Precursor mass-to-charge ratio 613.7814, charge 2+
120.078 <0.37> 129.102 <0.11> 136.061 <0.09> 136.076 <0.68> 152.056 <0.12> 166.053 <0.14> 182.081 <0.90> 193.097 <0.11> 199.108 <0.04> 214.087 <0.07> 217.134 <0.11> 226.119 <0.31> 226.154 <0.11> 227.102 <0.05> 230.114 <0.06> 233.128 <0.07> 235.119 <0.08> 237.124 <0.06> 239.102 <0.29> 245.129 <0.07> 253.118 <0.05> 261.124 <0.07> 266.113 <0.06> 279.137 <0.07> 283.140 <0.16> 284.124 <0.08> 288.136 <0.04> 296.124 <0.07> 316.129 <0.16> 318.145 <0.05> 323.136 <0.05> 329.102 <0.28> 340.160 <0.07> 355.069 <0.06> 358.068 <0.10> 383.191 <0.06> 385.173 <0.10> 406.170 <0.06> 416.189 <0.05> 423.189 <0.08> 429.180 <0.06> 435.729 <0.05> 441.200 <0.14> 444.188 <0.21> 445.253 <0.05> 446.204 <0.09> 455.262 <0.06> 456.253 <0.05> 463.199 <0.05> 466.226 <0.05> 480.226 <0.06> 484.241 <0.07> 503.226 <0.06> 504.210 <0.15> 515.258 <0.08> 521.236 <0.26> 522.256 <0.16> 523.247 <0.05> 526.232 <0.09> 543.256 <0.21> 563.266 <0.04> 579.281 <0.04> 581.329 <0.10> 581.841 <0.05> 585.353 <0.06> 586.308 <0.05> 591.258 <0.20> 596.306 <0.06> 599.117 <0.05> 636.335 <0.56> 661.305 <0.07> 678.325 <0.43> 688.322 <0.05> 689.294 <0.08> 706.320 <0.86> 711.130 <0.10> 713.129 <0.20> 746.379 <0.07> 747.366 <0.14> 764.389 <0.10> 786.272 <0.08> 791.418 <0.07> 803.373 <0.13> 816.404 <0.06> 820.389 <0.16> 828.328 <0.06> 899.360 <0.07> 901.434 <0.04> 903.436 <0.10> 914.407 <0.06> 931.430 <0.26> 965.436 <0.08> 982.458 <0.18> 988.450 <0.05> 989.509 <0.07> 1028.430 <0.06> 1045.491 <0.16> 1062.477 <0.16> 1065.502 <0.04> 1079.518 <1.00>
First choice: YPQGPYPQGGY (confidence 0.98)
Matched intensity: 39% | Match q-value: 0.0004 | Source protein: Protein lifeguard 1 (GRINA, Q7Z429) | Taxon: Homo sapiens | Precursor neutral mass: 1225.548 Da
Fragment assignments: y1 at 182.08, b6 at 706.32, Imm-Y at 136.08, a6 at 678.33, y2 at 239.10, b8 at 931.43, y5 at 521.24, b5 at 543.26, PQG internal at 283.14, y5-NH3 at 504.21, b7 at 803.37, a8 at 903.44, b4 at 446.20, b5-NH3 at 526.23, a5 at 515.26, b6-NH3 at 689.29, y3 at 296.12, PQGG internal at 340.16, a2 at 233.13, b2 at 261.12, y4-H2O at 406.17, b4-NH3 at 429.18, b8-NH3 at 914.41, b9 at 988.45, GPY internal at 318.15

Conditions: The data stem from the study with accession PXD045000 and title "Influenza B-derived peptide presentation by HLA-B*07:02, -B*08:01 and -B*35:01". The sample was obtained from Homo sapiens. Sample conditions: strain: C1R.B*35:01; material: B-lymphoblastoid cells; genotype: transfected with HLA-B*35:01; treatment: uninfected; extract: HLA class I peptides immunopurified with W6/32 antibody; fraction: pool 2. Note that the peptides were measured with no protease digestion. MS used: Q Exactive.